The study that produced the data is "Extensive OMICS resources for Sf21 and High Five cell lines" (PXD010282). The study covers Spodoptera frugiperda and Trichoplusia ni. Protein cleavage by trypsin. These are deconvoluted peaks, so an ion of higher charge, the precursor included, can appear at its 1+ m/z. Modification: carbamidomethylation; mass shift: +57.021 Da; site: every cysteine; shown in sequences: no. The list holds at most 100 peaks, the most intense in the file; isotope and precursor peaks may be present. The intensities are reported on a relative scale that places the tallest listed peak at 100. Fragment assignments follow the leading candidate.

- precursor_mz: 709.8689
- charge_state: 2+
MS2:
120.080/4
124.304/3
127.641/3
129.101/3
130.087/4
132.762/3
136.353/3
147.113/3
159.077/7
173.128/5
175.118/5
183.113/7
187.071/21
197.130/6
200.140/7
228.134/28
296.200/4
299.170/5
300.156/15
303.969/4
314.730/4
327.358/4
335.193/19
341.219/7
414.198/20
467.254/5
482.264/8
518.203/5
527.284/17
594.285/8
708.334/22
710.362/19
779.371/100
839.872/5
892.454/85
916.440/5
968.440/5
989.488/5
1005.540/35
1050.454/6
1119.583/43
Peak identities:
y1 147.113
y3 335.193
y5 594.285
y7 779.371
y8 892.454
y9 1005.540
y10 1119.583
b2 187.071
b3 300.156
b4 414.198
b5 527.284
y1-H2O 129.101
y1-NH3 130.087
b9-NH3 968.440
a2 159.077
int(LN-CO) 200.140
int(LN) 228.134
int(ALN) 299.170
int(LNL) 341.219
Assignment: DALNLLANCVTSK - 99%
PTMs: only the fixed ones; Chemical formula: C59H103N17O21S; Mass error: -0.2 ppm; Explained intensity: 76%; Bond coverage: 8 of 12; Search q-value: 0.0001; Neutral mass: 1417.723 Da; Order not fixed by the main ion series: D1-A2, A7-N8, C9-V10, T11-S12